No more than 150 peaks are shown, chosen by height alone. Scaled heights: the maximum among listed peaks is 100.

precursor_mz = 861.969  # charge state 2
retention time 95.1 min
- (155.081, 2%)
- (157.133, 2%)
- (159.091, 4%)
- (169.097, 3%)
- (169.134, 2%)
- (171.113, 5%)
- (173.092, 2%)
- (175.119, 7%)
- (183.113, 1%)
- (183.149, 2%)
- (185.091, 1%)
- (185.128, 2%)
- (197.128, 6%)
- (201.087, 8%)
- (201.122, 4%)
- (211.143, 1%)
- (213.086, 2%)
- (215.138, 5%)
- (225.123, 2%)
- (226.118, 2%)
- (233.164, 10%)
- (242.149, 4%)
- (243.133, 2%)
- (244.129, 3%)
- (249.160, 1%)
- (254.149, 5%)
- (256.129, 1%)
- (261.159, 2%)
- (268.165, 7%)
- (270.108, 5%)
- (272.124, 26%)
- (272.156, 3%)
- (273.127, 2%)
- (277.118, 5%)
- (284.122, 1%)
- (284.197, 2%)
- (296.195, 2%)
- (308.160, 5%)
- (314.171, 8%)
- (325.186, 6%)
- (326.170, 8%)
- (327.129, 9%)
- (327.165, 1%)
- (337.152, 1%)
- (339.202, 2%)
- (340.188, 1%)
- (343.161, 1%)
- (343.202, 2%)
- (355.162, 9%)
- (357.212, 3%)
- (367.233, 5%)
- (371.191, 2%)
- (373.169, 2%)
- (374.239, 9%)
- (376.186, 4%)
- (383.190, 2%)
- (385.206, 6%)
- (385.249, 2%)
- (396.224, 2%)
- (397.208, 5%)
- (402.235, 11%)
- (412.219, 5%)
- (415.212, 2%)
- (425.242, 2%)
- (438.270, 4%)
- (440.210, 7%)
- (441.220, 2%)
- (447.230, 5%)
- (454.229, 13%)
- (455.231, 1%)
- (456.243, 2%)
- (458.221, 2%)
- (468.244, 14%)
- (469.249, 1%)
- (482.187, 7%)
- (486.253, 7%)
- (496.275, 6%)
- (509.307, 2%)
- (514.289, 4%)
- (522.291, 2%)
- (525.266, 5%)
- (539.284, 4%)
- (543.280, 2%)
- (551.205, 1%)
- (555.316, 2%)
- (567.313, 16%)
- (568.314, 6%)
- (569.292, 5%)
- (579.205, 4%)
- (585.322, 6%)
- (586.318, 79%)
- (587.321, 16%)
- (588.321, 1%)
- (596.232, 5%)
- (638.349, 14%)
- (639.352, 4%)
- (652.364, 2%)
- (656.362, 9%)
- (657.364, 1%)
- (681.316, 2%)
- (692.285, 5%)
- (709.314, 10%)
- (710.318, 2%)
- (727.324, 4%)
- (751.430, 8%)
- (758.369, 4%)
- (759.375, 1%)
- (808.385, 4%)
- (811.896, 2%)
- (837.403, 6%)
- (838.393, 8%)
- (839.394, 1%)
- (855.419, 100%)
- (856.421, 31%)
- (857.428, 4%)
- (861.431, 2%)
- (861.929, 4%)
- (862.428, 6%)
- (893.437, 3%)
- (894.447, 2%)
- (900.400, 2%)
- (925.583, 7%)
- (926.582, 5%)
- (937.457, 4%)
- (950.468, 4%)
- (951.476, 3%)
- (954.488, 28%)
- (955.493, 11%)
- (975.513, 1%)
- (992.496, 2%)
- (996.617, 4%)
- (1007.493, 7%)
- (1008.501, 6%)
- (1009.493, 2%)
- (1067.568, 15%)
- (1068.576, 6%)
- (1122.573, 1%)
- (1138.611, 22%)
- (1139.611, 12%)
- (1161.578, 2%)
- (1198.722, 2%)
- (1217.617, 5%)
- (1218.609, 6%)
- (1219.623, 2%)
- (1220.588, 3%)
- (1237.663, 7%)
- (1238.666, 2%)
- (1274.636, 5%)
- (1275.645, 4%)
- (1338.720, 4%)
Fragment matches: 855.419 (y8); 586.318 (y5); 856.421 (y8 isotope); 954.488 (y9); 272.124 (b3); 1138.611 (y11); 567.313 (b6-H2O); 587.321 (y5 isotope); 1067.568 (y10); 468.244 (b5-H2O); 638.349 (b7-H2O); 1139.611 (y11 isotope); 955.493 (y9 isotope); 327.129 (internal-PDN); 374.239 (y3); 656.362 (b7); 838.393 (y8-NH3); 751.430 (b8-H2O); 201.087 (internal-AE); 314.171 (internal-AEL); 482.187 (internal-PGDPD); 486.253 (b5); 440.210 (internal-PDNL); 1237.663 (y12); 837.403 (y8-H2O); 568.314 (b6-H2O isotope); 197.128 (internal-VP); 585.322 (b6); 385.206 (b4); 1068.576 (y10 isotope); 569.292 (y5-NH3); 596.232 (internal-PGDPDN); 171.113 (internal-VA); 270.108 (internal-PGD); 367.233 (internal-IVPG); 215.138 (internal-LT); 254.149 (internal-VPG); 1338.720 (y13); 857.428 (y8 2nd isotope); 201.122 (internal-TV); 937.457 (y9-NH3); 639.352 (b7-H2O isotope); 758.369 (y7); 357.212 (y3-NH3); 244.129 (a3); 243.133 (internal-EL); 185.128 (internal-AI); 284.197 (internal-VAI); 155.081 (internal-PG); 169.134 (internal-VP-CO); 173.092 (internal-AE-CO); 213.086 (internal-DP); 225.123 (internal-EL-H2O); 273.127 (b3 isotope); 157.133 (internal-AI-CO); 1238.666 (y12 isotope); 185.091 (internal-DP-CO); 839.394 (y8-NH3 isotope); 588.321 (y5 2nd isotope); 469.249 (b5-H2O isotope); 657.364 (b7 isotope); 759.375 (y7 isotope); 343.161 (internal-DNL); 183.113 (internal-TV-H2O)
Possible peptides:
1. AAELTVAIVPGDPDNLK, probability 99%
Monoisotopic mass: 1721.9200 Da; Species: Ruegeria pomeroyi; Order not shown by the fragments: A1-E3, G11-D12, P13-D14, N15-K17
Probable co-eluting peptide: IFDAGPLGGPYSVGNTR (2+), giving 175.119 (y1); 261.159 (b2); 376.186 (b3); 447.230 (y4); 950.468 (y9); 1007.493 (y10); 1217.617 (y12); 1274.636 (b13)

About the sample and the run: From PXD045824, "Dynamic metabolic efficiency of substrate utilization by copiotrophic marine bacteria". Organisms in this study: Alteromonas macleodii and Ruegeria pomeroyi DSS-3. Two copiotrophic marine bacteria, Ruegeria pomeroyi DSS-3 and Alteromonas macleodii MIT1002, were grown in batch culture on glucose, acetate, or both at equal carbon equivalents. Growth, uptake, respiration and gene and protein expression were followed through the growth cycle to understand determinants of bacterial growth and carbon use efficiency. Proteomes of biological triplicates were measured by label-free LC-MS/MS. The sample: strain: DSS-3; material: cells; medium: acetate. Protein cleavage by trypsin. Measurements were performed with Orbitrap Fusion as the instrument.